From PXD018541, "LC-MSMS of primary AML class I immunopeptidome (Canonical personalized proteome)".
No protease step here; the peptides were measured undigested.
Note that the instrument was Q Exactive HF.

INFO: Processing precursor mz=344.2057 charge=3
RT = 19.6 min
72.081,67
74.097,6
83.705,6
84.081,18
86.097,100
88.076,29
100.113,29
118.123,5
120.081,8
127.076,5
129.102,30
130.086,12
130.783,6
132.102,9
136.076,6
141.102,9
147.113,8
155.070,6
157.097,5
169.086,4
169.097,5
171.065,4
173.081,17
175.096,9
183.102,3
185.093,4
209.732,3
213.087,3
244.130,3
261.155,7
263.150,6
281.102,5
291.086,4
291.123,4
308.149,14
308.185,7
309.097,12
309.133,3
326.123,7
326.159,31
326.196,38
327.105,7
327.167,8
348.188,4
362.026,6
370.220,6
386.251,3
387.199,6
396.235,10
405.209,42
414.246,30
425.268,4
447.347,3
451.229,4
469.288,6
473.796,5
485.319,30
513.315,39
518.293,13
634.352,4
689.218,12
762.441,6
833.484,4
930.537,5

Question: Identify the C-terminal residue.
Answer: Residue: lysine (K).

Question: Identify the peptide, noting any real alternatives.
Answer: RVGTVIGSNK
Confidence: 99%

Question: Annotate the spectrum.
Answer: 72.08 is immonium V, 84.08 is immonium K-NH3, 86.10 is immonium L/I, 120.08 is b2-NH3++, 129.10 is y1-H2O, 130.09 is y1-NH3, 147.11 is y1, 157.10 is internal VG, 244.13 is y2-NH3, 261.16 is y2, 348.19 is y3, 386.25 is a4, 387.20 is y4-H2O, 396.24 is b4-H2O, 405.21 is y4, 414.25 is b4, 485.32 is a5, 513.32 is b5, 518.29 is y5

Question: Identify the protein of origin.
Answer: Poly [ADP-ribose] polymerase 1 (PARP1, P09874), residues 591 to 600.

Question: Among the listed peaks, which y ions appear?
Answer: y1, y2, y3, y4 and y5.

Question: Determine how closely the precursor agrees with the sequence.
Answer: The calculated m/z comes out at 344.2050, for an error of +2.1 ppm.

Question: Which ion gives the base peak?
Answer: The ion immonium L/I accounts for m/z 86.097: the immonium ion of leucine or isoleucine.